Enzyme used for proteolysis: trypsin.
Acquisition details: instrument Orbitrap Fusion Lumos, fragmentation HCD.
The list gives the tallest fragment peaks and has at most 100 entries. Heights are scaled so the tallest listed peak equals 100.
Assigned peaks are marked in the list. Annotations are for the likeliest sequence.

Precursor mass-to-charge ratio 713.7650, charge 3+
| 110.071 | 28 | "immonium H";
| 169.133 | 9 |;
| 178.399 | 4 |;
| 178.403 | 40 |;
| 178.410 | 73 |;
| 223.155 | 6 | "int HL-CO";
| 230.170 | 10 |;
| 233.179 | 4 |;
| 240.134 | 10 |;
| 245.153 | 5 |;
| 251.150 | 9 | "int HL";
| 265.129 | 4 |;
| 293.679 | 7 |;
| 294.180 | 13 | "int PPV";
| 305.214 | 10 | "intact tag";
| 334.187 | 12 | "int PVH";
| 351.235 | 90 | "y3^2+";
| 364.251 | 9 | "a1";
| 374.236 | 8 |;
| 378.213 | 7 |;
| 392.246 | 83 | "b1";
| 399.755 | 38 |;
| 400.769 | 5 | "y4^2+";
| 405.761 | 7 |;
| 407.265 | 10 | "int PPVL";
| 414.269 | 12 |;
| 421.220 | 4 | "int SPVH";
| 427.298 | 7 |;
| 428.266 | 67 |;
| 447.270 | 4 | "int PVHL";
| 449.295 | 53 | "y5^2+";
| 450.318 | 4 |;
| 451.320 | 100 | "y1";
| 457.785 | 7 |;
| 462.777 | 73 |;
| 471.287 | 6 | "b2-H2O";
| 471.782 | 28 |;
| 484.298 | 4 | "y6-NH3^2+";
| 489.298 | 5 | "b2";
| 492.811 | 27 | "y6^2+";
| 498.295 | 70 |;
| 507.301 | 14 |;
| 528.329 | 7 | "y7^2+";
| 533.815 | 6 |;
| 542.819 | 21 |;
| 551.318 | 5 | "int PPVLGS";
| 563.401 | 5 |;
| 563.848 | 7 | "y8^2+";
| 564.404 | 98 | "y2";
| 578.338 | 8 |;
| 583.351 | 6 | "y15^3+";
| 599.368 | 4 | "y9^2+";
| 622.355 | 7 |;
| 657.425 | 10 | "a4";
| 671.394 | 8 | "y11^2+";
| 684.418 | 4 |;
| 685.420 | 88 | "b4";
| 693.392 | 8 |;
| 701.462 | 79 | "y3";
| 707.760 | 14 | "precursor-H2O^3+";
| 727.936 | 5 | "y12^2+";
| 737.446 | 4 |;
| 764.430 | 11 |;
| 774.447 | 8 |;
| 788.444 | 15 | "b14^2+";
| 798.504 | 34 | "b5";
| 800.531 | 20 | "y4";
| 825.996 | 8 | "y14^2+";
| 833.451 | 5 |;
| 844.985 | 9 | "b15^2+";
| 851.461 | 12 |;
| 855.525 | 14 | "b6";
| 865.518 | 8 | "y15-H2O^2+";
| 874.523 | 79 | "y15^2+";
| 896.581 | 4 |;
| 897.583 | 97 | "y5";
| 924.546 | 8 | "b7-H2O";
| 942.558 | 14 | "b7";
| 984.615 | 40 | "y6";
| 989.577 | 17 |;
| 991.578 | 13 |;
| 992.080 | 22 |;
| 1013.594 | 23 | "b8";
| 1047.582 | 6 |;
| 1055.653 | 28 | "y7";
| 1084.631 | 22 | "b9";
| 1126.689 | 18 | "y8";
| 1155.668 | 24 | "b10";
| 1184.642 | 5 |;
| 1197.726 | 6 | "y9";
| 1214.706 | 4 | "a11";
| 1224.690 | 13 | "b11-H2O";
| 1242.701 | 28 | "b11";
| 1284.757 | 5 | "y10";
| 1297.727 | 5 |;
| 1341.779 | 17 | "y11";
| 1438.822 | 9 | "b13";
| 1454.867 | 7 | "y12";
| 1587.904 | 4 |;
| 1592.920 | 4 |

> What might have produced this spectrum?
[TMTpro]-SPPVLGSAAASPVHLK[TMTpro]
ID confidence: secure, 99%